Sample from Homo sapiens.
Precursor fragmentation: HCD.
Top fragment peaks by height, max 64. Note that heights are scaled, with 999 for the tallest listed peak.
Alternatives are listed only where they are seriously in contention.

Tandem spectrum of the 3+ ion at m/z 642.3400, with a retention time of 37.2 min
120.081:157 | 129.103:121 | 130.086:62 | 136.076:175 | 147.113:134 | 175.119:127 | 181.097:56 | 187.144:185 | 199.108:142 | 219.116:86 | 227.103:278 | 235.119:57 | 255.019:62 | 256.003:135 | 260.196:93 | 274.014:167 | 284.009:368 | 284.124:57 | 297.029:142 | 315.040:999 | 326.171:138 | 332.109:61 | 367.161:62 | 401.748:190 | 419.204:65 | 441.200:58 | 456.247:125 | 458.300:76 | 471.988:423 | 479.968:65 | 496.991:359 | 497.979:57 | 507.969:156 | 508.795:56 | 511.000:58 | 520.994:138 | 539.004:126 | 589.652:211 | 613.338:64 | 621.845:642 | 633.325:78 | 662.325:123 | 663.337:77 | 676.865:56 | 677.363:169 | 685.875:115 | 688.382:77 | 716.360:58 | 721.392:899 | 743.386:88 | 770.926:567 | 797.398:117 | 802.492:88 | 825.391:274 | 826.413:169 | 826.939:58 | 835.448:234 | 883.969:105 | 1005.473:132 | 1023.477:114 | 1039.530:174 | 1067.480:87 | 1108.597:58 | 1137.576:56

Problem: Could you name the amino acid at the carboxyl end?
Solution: The residue is arginine (R).

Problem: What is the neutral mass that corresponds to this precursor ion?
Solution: Subtract 1.00728 from the m/z and multiply the result by 3: 1923.998 Da.

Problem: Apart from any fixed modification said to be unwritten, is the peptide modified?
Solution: The answer is no.

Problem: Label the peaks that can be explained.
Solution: 721.392 y13 2+ | 621.845 y11 2+ | 770.926 y14 2+ | 835.448 y15 2+ | 589.652 y16 3+ | 401.748 y7 2+ | 677.363 y12-NH3 2+ | 826.413 b16 2+ | 326.171 internal PEV | 175.119 y1 | 685.875 y12 2+ | 883.969 y16 2+ | 802.492 y7 | 613.338 y11-NH3 2+ | 367.161 b4-H2O | 826.939 y15-NH3 2+ | 441.200 internal PEVD | 284.124 internal GPE | 676.865 y12-H2O 2+ | 508.795 y9 2+

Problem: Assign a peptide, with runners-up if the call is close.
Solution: {"TGPEVAQPEVDTTLGRVR": "high, 99%"}